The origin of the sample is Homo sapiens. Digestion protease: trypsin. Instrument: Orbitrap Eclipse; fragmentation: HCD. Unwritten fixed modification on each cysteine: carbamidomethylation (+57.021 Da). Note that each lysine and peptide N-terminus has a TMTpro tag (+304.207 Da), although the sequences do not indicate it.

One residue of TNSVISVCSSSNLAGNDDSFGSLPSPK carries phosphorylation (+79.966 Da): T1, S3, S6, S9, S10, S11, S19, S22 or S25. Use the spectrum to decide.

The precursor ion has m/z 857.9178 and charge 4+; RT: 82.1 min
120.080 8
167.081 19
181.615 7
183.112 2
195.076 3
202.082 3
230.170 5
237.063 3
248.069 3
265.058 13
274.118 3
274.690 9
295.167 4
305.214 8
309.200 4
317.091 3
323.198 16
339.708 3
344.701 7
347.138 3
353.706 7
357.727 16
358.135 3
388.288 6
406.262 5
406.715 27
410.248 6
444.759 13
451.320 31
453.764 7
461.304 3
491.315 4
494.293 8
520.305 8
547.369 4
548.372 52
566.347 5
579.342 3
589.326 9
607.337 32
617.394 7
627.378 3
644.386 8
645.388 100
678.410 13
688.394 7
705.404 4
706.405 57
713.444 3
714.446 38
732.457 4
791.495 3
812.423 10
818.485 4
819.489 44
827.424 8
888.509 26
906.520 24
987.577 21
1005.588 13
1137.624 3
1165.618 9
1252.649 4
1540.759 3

The modification is placed on S25, which gives TNSVISVCSSSNLAGNDDSFGSLPS[+79.9663]PK. Putting the modification on S25 matches y4++ at 406.715 and y4 at 812.423; putting it on S22 does not. Take y4++ at 406.715 and y4 at 812.423: this evidence fits S25 and not S19. Judged by y4++ at 406.715, y4 at 812.423 and b12 at 1540.759, the fit is to S25 and not to S11.

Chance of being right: 99%
Fragment annotation: y1 (451.32), y2 (548.37), y2++ (274.69), y4 (812.42), y4++ (406.72), b1 (406.26), b2 (520.31), b3 (607.34), b4 (706.41), b5 (819.49), b6 (906.52), b7 (1005.59), b8 (1165.62), b9 (1252.65), b12 (1540.76), y3-H3PO4 (617.39), y3-H3PO4++ (309.20), y4-H3PO4 (714.45), y4-H3PO4++ (357.73), b3-H2O (589.33), b4-H2O (688.39), b6-H2O (888.51), b7-H2O (987.58), a3 (579.34), a4 (678.41), a5 (791.50), a8 (1137.62), internal NS (202.08), internal PS[+79.9663]-CO (237.06), internal CS (248.07), internal PS[+79.9663] (265.06), internal SVC (347.14), internal AGND (358.14), F immonium (120.08), whole tag (305.21)